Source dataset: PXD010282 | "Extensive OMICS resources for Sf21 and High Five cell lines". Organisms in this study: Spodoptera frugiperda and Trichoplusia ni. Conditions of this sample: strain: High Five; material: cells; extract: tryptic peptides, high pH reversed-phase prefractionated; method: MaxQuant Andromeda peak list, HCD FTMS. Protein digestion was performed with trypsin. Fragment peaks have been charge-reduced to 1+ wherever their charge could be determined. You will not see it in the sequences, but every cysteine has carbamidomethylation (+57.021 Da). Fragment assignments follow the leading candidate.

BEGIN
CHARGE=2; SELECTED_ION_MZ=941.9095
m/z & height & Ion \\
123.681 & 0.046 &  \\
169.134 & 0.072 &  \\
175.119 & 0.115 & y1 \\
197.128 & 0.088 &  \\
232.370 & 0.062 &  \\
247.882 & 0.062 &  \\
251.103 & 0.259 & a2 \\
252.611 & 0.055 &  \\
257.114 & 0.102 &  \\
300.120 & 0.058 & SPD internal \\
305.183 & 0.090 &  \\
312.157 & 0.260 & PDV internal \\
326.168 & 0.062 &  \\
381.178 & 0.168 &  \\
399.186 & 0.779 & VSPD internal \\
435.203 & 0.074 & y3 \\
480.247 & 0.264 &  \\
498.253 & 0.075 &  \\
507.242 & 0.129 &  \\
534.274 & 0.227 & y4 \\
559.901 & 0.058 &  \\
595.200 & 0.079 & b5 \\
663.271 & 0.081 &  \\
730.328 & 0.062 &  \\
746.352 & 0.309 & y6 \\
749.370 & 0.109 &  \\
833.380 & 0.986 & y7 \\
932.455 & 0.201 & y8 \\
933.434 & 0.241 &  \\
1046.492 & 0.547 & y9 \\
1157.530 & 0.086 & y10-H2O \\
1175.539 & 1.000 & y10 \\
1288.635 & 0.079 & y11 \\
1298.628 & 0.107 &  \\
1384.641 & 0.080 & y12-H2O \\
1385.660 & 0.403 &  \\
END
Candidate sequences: {"DYSDNIENVSPDVMER": 0.99}
Elemental formula: C77H119N21O32S
Mass error: -0.3 ppm
Intensity explained: 69%
Bonds covered: 9 of 15
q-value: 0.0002